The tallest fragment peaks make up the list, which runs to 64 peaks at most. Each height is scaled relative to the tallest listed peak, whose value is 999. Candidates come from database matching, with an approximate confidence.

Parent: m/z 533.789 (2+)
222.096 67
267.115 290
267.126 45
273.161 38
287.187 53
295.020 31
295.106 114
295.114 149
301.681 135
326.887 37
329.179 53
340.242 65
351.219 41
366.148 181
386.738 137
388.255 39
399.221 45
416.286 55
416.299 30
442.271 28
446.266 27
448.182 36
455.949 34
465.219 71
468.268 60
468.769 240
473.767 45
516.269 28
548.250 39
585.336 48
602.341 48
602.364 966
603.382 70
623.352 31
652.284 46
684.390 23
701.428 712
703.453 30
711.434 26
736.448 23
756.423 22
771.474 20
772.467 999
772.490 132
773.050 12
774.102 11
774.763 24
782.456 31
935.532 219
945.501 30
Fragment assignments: 267.115 = a2, 295.114 = b2, 301.681 = y5²⁺, 351.219 = y6²⁺, 366.148 = b3, 386.738 = y7²⁺, 399.221 = int. VGEI, 416.299 = y3, 465.219 = b4, 468.268 = y8²⁺, 585.336 = y5-NH3, 602.364 = y5, 701.428 = y6, 772.467 = y7, 935.532 = y8
Sequences that fit: {"MYAVGEIKR": "99%"}
Chemical formula: C47H79N13O13S | Share of listed intensity explained: 71% | Cleavages seen: 5 of 8 | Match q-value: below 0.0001 | Protein: Methionine aminopeptidase (map, Q57CL4) | Taxon: Brucella abortus | Neutral mass: 1065.563 Da | Order not shown by the fragments: G5-E6, I7-R9

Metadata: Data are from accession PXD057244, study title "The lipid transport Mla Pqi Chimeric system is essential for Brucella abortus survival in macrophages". Sampled organism(s): Brucella abortus. Recorded for this sample: material: cell lysate; extract: Strep-tag affinity pull-down of MpcA (MagStrep XT beads). Proteins were subjected to digestion with trypsin. The experiment used timsTOF Pro as its mass spectrometer.